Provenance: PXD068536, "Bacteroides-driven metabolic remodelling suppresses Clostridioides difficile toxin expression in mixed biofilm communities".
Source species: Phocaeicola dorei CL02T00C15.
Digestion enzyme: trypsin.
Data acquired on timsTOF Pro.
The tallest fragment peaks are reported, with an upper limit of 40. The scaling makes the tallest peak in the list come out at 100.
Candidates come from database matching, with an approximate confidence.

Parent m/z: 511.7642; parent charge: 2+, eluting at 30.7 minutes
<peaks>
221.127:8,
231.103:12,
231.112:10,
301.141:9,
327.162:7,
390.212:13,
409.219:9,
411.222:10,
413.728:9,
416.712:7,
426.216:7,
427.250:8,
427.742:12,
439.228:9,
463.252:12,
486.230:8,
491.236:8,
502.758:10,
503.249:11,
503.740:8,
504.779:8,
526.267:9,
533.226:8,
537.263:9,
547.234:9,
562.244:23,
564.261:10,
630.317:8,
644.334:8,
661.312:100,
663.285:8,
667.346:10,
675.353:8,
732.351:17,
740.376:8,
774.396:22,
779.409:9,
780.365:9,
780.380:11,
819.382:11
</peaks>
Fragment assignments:
- 221.127: a2
- 231.112: b2-H2O
- 502.758: precursor-H2O++
- 503.249: precursor-NH3++
- 547.234: y5-NH3
- 564.261: y5
- 661.312: y6
- 774.396: y7
Rank 1: FTIPENSSK
ID confidence: 90%
Modified residues: none | Elemental formula: C45H71N11O16 | Theoretical neutral mass: 1021.5080 Da | Explained intensity: 37% | Measured neutral mass: 1021.514 Da